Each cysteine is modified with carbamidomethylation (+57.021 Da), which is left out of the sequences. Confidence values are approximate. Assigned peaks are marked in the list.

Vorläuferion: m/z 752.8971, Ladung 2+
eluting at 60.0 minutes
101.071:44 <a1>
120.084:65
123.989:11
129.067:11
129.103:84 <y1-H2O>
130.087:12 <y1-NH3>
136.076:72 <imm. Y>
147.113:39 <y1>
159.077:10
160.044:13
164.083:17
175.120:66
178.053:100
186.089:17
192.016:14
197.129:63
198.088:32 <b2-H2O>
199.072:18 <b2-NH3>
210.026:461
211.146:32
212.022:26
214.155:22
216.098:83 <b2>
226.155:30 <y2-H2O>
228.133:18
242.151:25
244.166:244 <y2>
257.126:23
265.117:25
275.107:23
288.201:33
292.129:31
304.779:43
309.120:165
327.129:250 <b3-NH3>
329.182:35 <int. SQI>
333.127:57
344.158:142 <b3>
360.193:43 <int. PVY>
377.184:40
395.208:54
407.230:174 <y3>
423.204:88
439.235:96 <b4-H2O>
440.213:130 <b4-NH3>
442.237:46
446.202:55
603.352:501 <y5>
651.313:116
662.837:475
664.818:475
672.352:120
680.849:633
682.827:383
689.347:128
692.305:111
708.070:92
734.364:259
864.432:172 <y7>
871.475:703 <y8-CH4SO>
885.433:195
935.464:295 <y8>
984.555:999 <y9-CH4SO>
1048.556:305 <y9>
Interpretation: QSQILANM[+15.9949]PVYPK 0.99
Molecular formula: C67H109N17O20S
Calculated monoisotopic mass: 1503.7756 Da
Intensity explained: 49%
From protein: Uncharacterized protein (CHLRE_12g530800v5, A0A2K3D4T0)
Position in protein: 84-96
Protein's organism: Chlamydomonas reinhardtii
Observed mass: 1503.780 Da

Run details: The sample originates from Chlamydomonas reinhardtii. The sample: material: isolated lipid droplets; treatment: nitrogen starvation; genotype: abhd1-2 knockout. Peptides were generated by digestion with trypsin. For these measurements the instrument was Q Exactive HF.